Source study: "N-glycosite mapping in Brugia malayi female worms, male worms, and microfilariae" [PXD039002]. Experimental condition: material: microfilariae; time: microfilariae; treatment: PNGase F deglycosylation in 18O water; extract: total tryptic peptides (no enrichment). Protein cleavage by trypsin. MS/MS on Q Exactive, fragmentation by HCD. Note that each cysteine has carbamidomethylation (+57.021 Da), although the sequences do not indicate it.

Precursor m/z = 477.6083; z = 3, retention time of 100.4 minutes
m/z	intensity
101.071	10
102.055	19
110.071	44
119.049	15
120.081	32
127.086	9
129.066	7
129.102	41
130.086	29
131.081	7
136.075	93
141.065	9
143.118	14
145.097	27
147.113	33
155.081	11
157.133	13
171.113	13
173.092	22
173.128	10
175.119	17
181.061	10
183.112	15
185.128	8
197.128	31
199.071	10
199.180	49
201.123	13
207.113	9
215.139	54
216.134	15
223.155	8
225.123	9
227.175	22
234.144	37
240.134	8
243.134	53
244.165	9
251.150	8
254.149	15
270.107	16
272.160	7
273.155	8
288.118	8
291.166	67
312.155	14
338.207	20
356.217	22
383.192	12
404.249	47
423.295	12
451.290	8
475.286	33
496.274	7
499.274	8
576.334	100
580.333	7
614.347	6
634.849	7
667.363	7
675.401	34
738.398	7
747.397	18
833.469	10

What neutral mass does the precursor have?
Evaluating 3 × (m/z − 1.00728) gives 1429.803 Da.

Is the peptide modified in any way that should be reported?
No.

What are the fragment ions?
[(576.334, "y6"), (291.166, "y3"), (215.139, "a2"), (243.134, "b2"), (199.180, "internal-LL-CO"), (404.249, "y4"), (129.102, "y1-H2O"), (234.144, "y2"), (675.401, "y7"), (147.113, "y1"), (475.286, "y5"), (130.086, "y1-NH3"), (145.097, "internal-TA-CO"), (356.217, "b3"), (227.175, "internal-LL"), (173.092, "internal-TA"), (338.207, "y7^2"), (102.055, "a1"), (270.107, "internal-ESA-H2O"), (216.134, "y2-H2O"), (254.149, "internal-AVT-H2O"), (183.112, "internal-VT-H2O"), (143.118, "internal-AV-CO"), (157.133, "internal-AL-CO"), (171.113, "internal-AV"), (201.123, "internal-VT"), (155.081, "internal-TA-H2O"), (833.469, "y9"), (173.128, "internal-VT-CO"), (225.123, "b2-H2O"), (185.128, "internal-AL"), (451.290, "b4-H2O"), (288.118, "internal-ESA"), (273.155, "y3-H2O"), (580.333, "b5-H2O"), (738.398, "b7-H2O"), (667.363, "b6-H2O"), (272.160, "internal-AVT")]

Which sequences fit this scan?
ELLIESAVTALGSK [very high]

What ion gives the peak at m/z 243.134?
m/z 243.134 is b2: the first 2 residues (EL), charge 1+.

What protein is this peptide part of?
T-complex protein 1 subunit epsilon (Bma-cct-5, A0A4E9F855), residues 164 to 177.